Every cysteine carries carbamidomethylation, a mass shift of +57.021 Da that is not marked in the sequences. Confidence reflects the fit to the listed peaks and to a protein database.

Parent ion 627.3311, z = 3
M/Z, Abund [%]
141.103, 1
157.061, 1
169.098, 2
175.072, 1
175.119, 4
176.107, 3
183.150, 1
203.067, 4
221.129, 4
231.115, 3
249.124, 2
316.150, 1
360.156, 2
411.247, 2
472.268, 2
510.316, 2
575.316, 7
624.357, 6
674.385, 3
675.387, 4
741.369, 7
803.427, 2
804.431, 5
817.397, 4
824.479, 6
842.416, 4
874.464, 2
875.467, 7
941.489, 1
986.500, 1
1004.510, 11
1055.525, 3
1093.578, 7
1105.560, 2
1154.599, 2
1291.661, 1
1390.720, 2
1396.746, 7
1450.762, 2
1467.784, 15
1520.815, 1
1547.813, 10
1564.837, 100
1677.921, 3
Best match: SDIPAFRPGDTVNVHVR
Conf.: 0.99
Error: +0.8 ppm
Intensity explained: 67%
Bonds covered: 11 of 16
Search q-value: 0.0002
Protein match: Large ribosomal subunit protein bL19 (rplS, A0ABY3YXD9)
Residues: 14-30
Organism: Streptomyces rimosus
Residues the ladder does not order: S1-D2, F6-R7, P8-G9, T11-V12, H15-V16
What each peak is: 141.103 -> int PA-CO; 169.098 -> int PA; 175.072 -> a2; 175.119 -> y1; 203.067 -> b2; 316.150 -> b3; 411.247 -> y3; 472.268 -> int PAFR; 510.316 -> y4; 624.357 -> y5; 824.479 -> y7; 941.489 -> b9; 1093.578 -> y10; 1396.746 -> y12; 1450.762 -> y13-NH3; 1467.784 -> y13; 1547.813 -> y14-NH3; 1564.837 -> y14; 1677.921 -> y15

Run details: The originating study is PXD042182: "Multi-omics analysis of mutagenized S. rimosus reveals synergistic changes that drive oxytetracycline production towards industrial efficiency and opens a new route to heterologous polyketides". Taxon: Streptomyces rimosus subsp. rimosus. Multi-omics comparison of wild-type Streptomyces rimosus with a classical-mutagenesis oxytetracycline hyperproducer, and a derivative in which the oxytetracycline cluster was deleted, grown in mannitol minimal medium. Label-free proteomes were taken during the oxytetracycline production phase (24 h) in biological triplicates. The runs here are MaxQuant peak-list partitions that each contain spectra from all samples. Recorded for this sample: material: cells. Enzyme used for proteolysis: trypsin. Spectrometer: Q Exactive HF. Peaks come from MaxQuant's processed lists, in which most multiply charged fragments are given as 1+.